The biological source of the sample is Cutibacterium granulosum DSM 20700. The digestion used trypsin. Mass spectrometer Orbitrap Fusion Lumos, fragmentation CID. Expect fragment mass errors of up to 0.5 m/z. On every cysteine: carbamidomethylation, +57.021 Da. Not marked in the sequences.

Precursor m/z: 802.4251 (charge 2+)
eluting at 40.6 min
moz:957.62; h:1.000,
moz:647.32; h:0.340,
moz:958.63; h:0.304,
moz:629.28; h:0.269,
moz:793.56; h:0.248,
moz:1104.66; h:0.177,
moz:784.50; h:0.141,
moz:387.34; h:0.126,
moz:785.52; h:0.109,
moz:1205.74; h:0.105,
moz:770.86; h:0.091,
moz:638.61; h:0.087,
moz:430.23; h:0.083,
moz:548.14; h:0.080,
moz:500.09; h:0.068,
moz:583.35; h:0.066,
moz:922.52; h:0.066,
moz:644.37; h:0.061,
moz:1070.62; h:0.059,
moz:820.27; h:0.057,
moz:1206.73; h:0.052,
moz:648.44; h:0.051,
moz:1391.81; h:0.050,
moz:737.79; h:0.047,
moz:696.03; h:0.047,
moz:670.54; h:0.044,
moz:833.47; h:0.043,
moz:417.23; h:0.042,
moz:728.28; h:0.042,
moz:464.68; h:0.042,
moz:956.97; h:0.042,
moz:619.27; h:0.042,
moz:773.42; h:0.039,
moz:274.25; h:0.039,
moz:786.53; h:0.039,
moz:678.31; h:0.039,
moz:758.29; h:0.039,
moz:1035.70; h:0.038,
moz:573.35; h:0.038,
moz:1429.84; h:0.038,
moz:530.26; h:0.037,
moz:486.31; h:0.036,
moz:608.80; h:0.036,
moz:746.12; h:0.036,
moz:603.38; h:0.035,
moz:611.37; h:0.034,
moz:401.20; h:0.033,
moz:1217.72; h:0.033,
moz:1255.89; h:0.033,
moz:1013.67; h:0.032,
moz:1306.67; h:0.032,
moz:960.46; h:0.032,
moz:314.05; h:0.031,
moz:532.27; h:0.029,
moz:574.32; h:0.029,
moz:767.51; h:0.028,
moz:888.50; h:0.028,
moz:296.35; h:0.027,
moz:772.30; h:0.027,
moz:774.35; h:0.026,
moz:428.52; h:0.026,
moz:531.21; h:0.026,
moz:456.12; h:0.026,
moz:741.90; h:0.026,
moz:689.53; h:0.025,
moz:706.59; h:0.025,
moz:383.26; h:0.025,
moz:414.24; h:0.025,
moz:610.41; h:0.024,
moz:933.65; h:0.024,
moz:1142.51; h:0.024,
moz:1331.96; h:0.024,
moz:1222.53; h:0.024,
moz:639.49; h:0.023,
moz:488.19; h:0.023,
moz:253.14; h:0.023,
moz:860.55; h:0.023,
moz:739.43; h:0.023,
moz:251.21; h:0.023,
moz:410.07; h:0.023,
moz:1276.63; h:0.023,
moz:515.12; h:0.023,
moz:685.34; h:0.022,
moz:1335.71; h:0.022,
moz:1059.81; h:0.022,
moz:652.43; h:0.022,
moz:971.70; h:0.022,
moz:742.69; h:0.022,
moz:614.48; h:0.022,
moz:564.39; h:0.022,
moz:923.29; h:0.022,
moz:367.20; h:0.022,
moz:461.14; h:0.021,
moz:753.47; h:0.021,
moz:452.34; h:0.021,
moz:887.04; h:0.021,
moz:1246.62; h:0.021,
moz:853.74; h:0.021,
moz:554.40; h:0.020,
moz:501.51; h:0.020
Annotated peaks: 957.62 -> y9, 647.32 -> b6, 958.63 -> y9 iso1, 629.28 -> b6-H2O, 793.56 -> precursor-H2O^2+, 1104.66 -> y10, 387.34 -> y3, 1205.74 -> y11, 644.37 -> y6, 1206.73 -> y11 iso1, 648.44 -> b6 iso1, 1391.81 -> y13, 773.42 -> y7, 274.25 -> y2, 573.35 -> y5, 1429.84 -> b14, 486.31 -> y4, 1217.72 -> b12, 960.46 -> b9, 860.55 -> y8, 1276.63 -> y12
Call: IVDATM[Oxidation]PSEASVIVR (0.99)
Modifications: oxidation on M6
Precursor error: +4.3 ppm
Protein's organism: Cutibacterium granulosum
Measured neutral mass: 1602.836 Da
Order taken from the database: I1-V2